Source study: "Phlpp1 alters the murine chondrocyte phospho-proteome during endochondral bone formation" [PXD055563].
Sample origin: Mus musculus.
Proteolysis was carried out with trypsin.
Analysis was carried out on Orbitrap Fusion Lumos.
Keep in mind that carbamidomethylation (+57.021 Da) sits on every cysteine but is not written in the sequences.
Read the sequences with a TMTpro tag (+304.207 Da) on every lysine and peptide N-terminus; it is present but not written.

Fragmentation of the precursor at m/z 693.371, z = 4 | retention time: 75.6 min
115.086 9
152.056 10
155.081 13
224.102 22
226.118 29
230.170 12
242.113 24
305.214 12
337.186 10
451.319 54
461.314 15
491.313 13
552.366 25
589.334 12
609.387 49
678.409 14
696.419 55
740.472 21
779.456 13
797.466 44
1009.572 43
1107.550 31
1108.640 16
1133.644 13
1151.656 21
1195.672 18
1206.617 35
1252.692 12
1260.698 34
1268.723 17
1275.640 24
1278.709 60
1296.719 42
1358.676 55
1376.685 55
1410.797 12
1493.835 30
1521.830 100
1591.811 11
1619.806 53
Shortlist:
1) RPLS[Phospho]GPDVSTPQPGSLTSGTK - near certain
Elemental formula: C104[13C]14H199N28[15N]4O41P | Explained intensity: 75% | Bond coverage: 9 of 20 | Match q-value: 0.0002 | Protein: Serine/threonine-protein kinase PAK 4 (Pak4, Q8BTW9) | Residues: 178-198 | Neutral mass: 2769.455 Da
What each peak is:
115.086 9 unknown
152.056 10 unknown
155.081 13 internal GP
224.102 22 internal PGS-H2O
226.118 29 internal PQ
230.170 12 unknown
242.113 24 internal PGS
305.214 12 tag ion
337.186 10 unknown
451.319 54 y1
461.314 15 b1
491.313 13 unknown
552.366 25 y2
589.334 12 unknown
609.387 49 y3
678.409 14 y4-H2O
696.419 55 y4
740.472 21 b4-H3PO4
779.456 13 y5-H2O
797.466 44 y5
1009.572 43 b7-H3PO4
1107.550 31 b7
1108.640 16 b8-H3PO4
1133.644 13 y9-H2O
1151.656 21 y9
1195.672 18 b9-H3PO4
1206.617 35 b8
1252.692 12 unknown
1260.698 34 unknown
1268.723 17 unknown
1275.640 24 b9-H2O
1278.709 60 unknown
1296.719 42 b10-H3PO4
1358.676 55 unknown
1376.685 55 b10-H2O
1410.797 12 unknown
1493.835 30 unknown
1521.830 100 b12-H3PO4
1591.811 11 a12
1619.806 53 b12